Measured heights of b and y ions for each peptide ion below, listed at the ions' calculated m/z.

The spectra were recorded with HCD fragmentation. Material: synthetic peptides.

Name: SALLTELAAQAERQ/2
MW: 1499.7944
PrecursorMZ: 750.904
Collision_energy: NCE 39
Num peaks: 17
147.076 19 y(1)
159.076 51 b(2)
272.160 100 b(3)
303.178 39 y(2)
385.245 10 b(4)
432.220 18 y(3)
486.292 4 b(5)
503.257 35 y(4)
615.335 2 b(6)
631.316 30 y(5)
702.353 71 y(6)
773.390 97 y(7)
886.474 70 y(8)
1015.517 51 y(9)
1116.564 97 y(10)
1229.648 31 y(11)
1342.733 2 y(12)

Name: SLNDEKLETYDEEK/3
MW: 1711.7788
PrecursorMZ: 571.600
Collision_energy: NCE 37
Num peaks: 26
147.113 71 y(1)
201.123 100 b(2)
203.103 1 y(3)^2
276.155 77 y(2)
315.166 5 b(3)
342.148 3 y(5)^2
405.198 49 y(3)
430.193 4 b(4)
520.225 78 y(4)
559.236 4 b(5)
577.782 27 y(9)^2
597.288 2 b(10)^2
642.304 13 y(10)^2
683.288 58 y(5)
687.331 2 b(6)
699.817 12 y(11)^2
756.839 27 y(12)^2
784.336 84 y(6)
800.415 5 b(7)
813.381 4 y(13)^2
913.379 80 y(7)
929.457 2 b(8)
1026.463 93 y(8)
1030.505 1 b(9)
1154.558 23 y(9)
1283.600 7 y(10)

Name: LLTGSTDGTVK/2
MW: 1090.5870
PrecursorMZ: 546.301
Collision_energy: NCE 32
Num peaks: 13
147.113 15 y(1)
227.175 33 b(2)
246.181 28 y(2)
328.223 4 b(3)
347.229 2 y(3)
404.250 16 y(4)
433.217 3 y(9)^2
519.277 12 y(5)
620.325 9 y(6)
707.357 14 y(7)
764.378 36 y(8)
865.426 100 y(9)
978.510 8 y(10)

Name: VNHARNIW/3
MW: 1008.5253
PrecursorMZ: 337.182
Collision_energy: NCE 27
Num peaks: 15
205.097 40 y(1)
214.119 10 b(2)
289.662 21 b(5)^2
318.181 2 y(2)
346.683 100 b(6)^2
351.178 13 b(3)
398.714 29 y(6)^2
403.225 21 b(7)^2
422.215 2 b(4)
432.224 7 y(3)
455.736 32 y(7)^2
578.316 8 b(5)
588.325 8 y(4)
659.362 36 y(5)
692.359 63 b(6)

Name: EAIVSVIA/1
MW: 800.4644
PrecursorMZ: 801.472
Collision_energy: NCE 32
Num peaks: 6
201.087 64 b(2)
203.139 14 y(2)
314.171 100 b(3)
413.239 29 b(4)
500.271 39 b(5)
599.340 14 b(6)

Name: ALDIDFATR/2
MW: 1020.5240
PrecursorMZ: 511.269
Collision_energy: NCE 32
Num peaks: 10
175.119 5 y(1)
185.128 30 b(2)
276.167 3 y(2)
300.155 32 b(3)
347.204 7 y(3)
494.272 33 y(4)
609.299 50 y(5)
722.383 31 y(6)
837.410 100 y(7)
950.494 2 y(8)

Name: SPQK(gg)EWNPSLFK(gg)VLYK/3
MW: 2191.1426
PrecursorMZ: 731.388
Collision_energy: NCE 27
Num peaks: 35
147.113 22 y(1)
185.092 22 b(2)
310.176 29 y(2)
313.151 3 b(3)
423.260 15 y(3)
435.709 4 b(6)^2
456.271 9 y(6)^2
492.730 17 b(7)^2
512.813 7 y(7)^2
522.329 20 y(4)
541.257 14 b(8)^2
555.289 12 b(4)
584.773 18 b(9)^2
604.856 100 y(9)^2
641.315 8 b(10)^2
661.877 8 y(10)^2
684.331 14 b(5)
754.917 4 y(11)^2
764.466 30 y(5)
819.438 5 y(12)^2
835.918 7 b(12)^2
870.410 22 b(6)
885.452 7 b(13)^2
911.535 89 y(6)
940.507 17 y(13)^2
941.994 9 b(14)^2
984.453 54 b(7)
1004.536 5 y(14)^2
1024.619 59 y(7)
1111.651 24 y(8)
1168.538 5 b(9)
1208.704 65 y(9)
1281.622 5 b(10)
1322.747 5 y(10)
1428.691 4 b(11)

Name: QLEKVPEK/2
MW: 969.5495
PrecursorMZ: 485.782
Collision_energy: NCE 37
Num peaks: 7
147.113 63 y(1)
276.155 16 y(2)
373.208 100 y(3)
472.277 17 y(4)
598.356 5 b(5)
600.372 8 y(5)
729.414 15 y(6)

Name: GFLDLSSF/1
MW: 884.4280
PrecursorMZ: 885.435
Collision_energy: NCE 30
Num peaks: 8
166.086 16 y(1)
205.097 60 b(2)
253.118 26 y(2)
318.181 42 b(3)
340.150 10 y(3)
433.208 100 b(4)
546.292 16 b(5)
633.324 12 b(6)

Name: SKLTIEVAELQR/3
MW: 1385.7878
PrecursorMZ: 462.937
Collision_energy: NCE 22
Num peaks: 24
175.119 9 y(1)
208.634 4 y(3)^2
216.134 7 b(2)
273.156 3 y(4)^2
303.178 24 y(2)
308.674 29 y(5)^2
329.218 2 b(3)
336.700 20 b(6)^2
358.208 18 y(6)^2
386.234 19 b(7)^2
416.262 59 y(3)
421.753 9 b(8)^2
422.730 3 y(7)^2
430.266 12 b(4)
486.274 5 b(9)^2
543.350 19 b(5)
545.304 93 y(4)
616.341 100 y(5)
672.393 66 b(6)
715.410 27 y(6)
771.461 33 b(7)
842.498 9 b(8)
844.452 5 y(7)
971.541 6 b(9)

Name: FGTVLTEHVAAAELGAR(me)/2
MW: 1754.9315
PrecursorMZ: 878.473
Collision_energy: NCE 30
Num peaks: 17
189.135 18 y(1)
306.145 11 b(3)
430.277 14 y(4)
504.783 11 y(10)^2
619.828 31 y(12)^2
630.357 10 y(6)
676.370 14 y(13)^2
701.394 29 y(7)
772.431 100 y(8)
871.500 60 y(9)
885.446 40 b(8)
984.515 11 b(9)
1008.559 75 y(10)
1055.552 10 b(10)
1137.601 69 y(11)
1238.649 79 y(12)
1351.733 36 y(13)